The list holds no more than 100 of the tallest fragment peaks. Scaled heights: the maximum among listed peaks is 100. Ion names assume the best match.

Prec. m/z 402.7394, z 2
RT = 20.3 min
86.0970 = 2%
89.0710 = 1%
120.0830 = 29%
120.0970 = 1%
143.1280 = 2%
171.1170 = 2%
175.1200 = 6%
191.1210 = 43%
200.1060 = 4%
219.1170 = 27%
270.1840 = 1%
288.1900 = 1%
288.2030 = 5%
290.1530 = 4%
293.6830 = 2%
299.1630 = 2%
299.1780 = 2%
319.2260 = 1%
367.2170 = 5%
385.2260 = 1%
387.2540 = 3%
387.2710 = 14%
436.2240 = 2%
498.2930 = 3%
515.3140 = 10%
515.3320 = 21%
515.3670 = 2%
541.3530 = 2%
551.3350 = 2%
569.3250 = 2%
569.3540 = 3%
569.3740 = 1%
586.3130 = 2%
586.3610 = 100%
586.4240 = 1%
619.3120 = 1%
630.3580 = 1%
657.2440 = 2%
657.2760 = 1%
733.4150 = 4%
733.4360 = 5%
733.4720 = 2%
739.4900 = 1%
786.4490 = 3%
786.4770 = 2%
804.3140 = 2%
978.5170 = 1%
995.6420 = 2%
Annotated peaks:
imm(L/I)	86.0970
imm(F)	120.0830
y1	175.1200
a2	191.1210
b2	219.1170
y2	288.2030
b3	290.1530
y5++	293.6830
y6++	367.2170
y3	387.2710
y4	515.3320
y5	586.3610
b6	630.3580
y6	733.4360
Rank 1: AFAQVLR (very high)
Modified residues: none; Error: -1.4 ppm; Explained intensity: 79%; Precursor neutral mass: 803.464 Da

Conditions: Origin (species): Streptomyces globisporus. Conditions of this sample: material: mycelium; setting: rhizosphere isolate of wild medicinal plants; medium: ISP-4 broth; time: 3 days growth; extract: intracellular proteins, tryptic digest. The peptides result from digestion with trypsin. Note that the instrument was TripleTOF 5600.